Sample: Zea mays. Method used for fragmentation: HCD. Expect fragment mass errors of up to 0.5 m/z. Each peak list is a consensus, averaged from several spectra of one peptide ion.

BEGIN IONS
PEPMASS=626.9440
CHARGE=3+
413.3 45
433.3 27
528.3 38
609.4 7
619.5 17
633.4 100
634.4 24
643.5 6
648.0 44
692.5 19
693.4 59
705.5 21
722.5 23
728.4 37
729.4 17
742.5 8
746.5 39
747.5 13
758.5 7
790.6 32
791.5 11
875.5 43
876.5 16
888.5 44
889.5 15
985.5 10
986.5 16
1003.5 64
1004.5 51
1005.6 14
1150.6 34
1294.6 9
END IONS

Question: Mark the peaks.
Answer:
528.3	y4
728.4	y6
888.5	y7
1003.5	y8
1150.6	y9
619.5	y10^2+
1294.6	y11
648.0	y11^2+
705.5	y12^2+
790.6	y14^2+
875.5	y16^2+
609.4	y5-H2O
985.5	y8-H2O
986.5	y8-NH3
413.3	y3 or b4
889.5	y7 M+1
1004.5	y8 M+1

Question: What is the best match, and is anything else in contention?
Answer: EGIIGDGSFDC[+57.0215]TVDHEK
Confidence in the match: 99%

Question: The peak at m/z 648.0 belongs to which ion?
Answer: mz=648.0; ion=y11^2+; description=the last 11 residues (GSFDCTVDHEK), charge 2+

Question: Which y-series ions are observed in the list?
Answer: y4, y6, y7, y8, y9, y10, y11, y12, y14 and y16.